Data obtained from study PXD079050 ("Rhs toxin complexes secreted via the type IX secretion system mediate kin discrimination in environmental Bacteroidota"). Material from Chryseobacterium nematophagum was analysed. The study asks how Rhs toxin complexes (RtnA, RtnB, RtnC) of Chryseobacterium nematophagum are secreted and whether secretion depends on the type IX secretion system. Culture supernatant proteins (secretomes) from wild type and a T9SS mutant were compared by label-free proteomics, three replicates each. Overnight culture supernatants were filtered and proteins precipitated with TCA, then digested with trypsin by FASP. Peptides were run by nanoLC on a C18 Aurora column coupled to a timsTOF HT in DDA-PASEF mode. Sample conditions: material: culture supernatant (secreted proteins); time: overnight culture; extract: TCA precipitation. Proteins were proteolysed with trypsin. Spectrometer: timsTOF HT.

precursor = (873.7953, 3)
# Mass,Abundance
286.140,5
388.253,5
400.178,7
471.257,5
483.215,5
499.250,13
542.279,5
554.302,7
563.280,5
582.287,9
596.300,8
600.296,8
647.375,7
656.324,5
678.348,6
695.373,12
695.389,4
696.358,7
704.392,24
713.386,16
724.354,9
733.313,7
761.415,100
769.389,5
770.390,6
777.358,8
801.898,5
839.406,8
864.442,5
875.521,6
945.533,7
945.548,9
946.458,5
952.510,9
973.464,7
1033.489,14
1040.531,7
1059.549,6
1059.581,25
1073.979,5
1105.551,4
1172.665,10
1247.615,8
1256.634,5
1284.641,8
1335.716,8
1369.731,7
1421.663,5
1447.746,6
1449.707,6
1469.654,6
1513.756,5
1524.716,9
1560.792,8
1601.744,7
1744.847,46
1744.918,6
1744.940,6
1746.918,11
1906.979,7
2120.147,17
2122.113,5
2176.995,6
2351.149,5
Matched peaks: y3 +LQK (388.253); y6 +STA (647.375); y7 +G (704.392); y8 +G (761.415); y10 +AI (945.533); y11 +N (1059.581); y12 +I (1172.665); y13 +Y (1335.716); y19 (1906.979); b3 +VDA (286.140); b4 +N (400.178); b5 +V (499.250); b6 +T (600.296); b7 +I (713.386); b8 +G (770.390); b13 (1284.641); b15 +YI (1560.792); y17-H2O (1744.918); b6-H2O (582.287); b7-H2O (695.373); b7-NH3 (696.358); b10-H2O (952.510); a5 (471.257)
Best match: VDANVTIGSIADQYINAIGGSTALQK - very high
Chemical formula: C113H187N31O40
Calculated monoisotopic mass: 2618.3552 Da
Share of listed intensity explained: 50%
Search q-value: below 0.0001
From protein: Insulinase family protein (D1632_15190, A0A3M7L815)
Location: 475-500
Protein's organism: Chryseobacterium nematophagum
Residues whose order the peaks leave open: V1-A3, S9-Q13, A17-I18, S21-A23, L24-K26